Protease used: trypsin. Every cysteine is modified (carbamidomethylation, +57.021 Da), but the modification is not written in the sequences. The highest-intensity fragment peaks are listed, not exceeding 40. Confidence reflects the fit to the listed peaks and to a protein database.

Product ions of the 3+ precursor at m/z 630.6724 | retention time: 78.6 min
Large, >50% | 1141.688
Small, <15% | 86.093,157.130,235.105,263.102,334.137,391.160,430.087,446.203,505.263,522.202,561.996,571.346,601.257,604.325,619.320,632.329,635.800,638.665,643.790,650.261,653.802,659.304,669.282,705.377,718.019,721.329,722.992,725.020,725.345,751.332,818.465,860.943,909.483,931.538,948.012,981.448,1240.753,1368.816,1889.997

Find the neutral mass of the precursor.
1888.995 Da [(m/z − 1.00728) × 3].

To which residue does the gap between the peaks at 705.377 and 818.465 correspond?
Delta = 113.088; match: leucine or isoleucine (L/I) (residue mass 113.084).

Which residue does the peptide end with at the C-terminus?
Lysine, symbol K.

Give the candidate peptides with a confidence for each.
DFAGMQVPIILTVTDAAK
Chance of being right: 99%

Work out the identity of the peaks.
235.105,a2
263.102,b2
334.137,b3
391.160,b4
505.263,y5
522.202,b5
571.346,y11++
604.325,y6
650.261,b6
705.377,y7
818.465,y8
931.538,y9
1141.688,y11
1240.753,y12
1368.816,y13
1889.997,prec

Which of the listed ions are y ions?
y5, y6, y7, y8, y9, y11, y12 and y13.